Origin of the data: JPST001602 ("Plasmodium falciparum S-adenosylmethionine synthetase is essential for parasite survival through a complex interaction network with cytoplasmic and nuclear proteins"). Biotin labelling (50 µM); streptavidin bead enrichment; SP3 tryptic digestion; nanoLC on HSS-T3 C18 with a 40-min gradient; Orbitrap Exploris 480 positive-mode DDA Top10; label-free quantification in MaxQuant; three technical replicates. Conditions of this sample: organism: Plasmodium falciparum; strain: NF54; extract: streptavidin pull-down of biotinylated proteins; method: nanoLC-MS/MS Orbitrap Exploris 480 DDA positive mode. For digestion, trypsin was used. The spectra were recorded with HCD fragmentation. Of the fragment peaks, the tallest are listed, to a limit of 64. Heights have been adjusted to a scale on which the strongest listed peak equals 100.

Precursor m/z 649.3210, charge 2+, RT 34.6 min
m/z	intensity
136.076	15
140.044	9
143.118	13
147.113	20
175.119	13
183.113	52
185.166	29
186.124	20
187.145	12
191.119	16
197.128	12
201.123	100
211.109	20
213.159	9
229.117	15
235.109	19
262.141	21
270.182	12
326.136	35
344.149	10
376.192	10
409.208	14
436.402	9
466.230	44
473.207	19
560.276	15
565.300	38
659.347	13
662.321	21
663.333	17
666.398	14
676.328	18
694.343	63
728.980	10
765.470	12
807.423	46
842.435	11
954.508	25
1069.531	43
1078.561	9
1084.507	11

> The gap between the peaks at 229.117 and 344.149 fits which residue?
Gap of 115.032 observed, consistent with residue mass 115.027 for aspartate (D).

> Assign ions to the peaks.
201.123 a2, 694.343 y6, 807.423 y7, 466.230 y4, 1069.531 y9, 565.300 y5, 326.136 b3-H2O, 954.508 y8, 262.141 y2, 147.113 y1, 211.109 b2-H2O, 473.207 b4-H2O, 676.328 y6-H2O, 229.117 b2, 409.208 y3, 344.149 b3

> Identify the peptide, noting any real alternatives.
EVDFIEVGFDK - high